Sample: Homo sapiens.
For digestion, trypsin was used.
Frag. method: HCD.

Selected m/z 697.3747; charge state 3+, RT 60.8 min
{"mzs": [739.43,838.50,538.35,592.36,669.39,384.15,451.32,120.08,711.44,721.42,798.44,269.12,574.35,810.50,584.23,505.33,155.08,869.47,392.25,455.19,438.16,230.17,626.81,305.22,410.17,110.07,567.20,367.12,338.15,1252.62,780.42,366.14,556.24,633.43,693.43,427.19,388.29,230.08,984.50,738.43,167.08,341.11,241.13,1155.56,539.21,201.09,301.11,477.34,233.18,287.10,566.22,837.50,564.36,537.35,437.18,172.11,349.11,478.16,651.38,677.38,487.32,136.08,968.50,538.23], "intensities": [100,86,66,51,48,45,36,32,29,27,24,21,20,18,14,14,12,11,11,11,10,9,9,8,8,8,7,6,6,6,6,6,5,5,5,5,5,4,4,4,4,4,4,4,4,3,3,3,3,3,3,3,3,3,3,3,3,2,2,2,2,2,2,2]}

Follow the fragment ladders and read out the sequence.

The precursor at m/z 697.3747 with charge 3+ has a neutral mass of 2089.102 Da.

y ions, from the C-terminus, starting at water plus a proton (19.018):
y1 451.32: +432.30 = K(+304.21)
y2 538.35: +87.03 = S
y3 669.39: +131.04 = M
y4 798.44: +129.05 = E
y5 869.47: +71.03 = A
y6 984.50: +115.03 = D
y8 1155.56: +171.06 = possibly G + N
y9 1252.62: +97.06 = P
The whole peptide (MH+) lies 837.49 above the last y ion, matching residues not identified by this step

b series, N-terminal residue first, counted from a proton (1.007):
b1 392.25: +391.24 = S with the terminal +304.21
b2 505.33: +113.08 = L/I
b3 592.36: +87.03 = S
b4 739.43: +147.07 = F
b5 838.50: +99.07 = V

Result: (tmtpro)-SLSFVP[gap 171.06]DAEMSK(tmtpro), incomplete where a mass is shown. I and L are not distinguished.

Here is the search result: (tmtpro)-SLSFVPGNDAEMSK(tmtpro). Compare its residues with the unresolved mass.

171.06: GN, 171.064 by calculation
The peptide's calculated mass is 2089.101 Da.

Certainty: near certain, 99%
Labelled peaks: b4 = 739.43, b5 = 838.50, y2 = 538.35, b3 = 592.36, y3 = 669.39, internal-PGND = 384.15, y1 = 451.32, immonium F = 120.08, a4 = 711.44, b4-H2O = 721.42, y4 = 798.44, internal-PGN = 269.12, b3-H2O = 574.35, a5 = 810.50, internal-PGNDAE = 584.23, b2 = 505.33, internal-PG = 155.08, y5 = 869.47, b1 = 392.25, internal-PGNDA = 455.19, y9²⁺ = 626.81, cleaved tag = 305.22, y9 = 1252.62, y4-H2O = 780.42, internal-ND = 230.08, y6 = 984.50, y8 = 1155.56, internal-AE = 201.09, internal-NDA = 301.11, a2 = 477.34, internal-GND = 287.10, a3 = 564.36, y3-H2O = 651.38, b2-H2O = 487.32